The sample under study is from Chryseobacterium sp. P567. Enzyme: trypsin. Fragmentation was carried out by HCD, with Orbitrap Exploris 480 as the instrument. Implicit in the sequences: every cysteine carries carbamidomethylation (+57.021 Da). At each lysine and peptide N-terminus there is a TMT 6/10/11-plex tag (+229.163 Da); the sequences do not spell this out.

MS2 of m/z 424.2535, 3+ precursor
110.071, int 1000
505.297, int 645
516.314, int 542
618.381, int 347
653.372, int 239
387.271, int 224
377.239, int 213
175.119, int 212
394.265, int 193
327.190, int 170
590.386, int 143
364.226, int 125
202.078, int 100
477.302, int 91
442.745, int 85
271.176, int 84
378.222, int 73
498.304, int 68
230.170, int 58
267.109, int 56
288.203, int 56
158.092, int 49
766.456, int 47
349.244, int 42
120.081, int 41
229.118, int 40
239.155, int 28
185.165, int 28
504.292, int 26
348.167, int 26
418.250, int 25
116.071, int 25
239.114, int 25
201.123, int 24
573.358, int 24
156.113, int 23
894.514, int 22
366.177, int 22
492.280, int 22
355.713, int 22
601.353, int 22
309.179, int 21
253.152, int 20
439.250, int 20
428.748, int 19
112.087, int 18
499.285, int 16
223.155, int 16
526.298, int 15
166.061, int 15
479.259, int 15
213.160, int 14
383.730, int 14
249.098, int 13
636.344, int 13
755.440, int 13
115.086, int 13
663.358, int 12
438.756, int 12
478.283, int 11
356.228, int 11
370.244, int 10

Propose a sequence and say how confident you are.
FQLHEVIR
How sure: 99%

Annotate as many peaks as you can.
175.12: y(1), 288.20: y(2), 387.27: y(3), 516.31: y(4), 653.37: y(5), 327.19: y(5)++, 766.46: y(6), 383.73: y(6)++, 894.51: y(7), 377.24: b(1), 505.30: b(2), 618.38: b(3), 755.44: b(4), 378.22: b(4)++, 442.75: b(5)++, 492.28: b(6)++, 158.09: y(1)-NH3, 271.18: y(2)-NH3, 370.24: y(3)-NH3, 498.30: y(4)-H2O, 499.29: y(4)-NH3, 636.34: y(5)-NH3, 438.76: y(7)-H2O++, 439.25: y(7)-NH3++, 601.35: b(3)-NH3, 349.24: a(1), 477.30: a(2), 590.39: a(3), 418.25: precursor-H2O+++, 185.17: internal VI-CO, 201.12: internal EV-CO, 213.16: internal VI, 229.12: internal EV, 239.11: internal HE-CO, 249.10: internal HE-H2O, 267.11: internal HE, 348.17: internal HEV-H2O, 366.18: internal HEV, 479.26: internal LHEV, 110.07: imm. H, 112.09: imm. R-NH3, 120.08: imm. F, 230.17: tag ion

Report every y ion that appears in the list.
y1, y2, y3, y4, y5, y6 and y7.

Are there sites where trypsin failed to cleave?
No, none.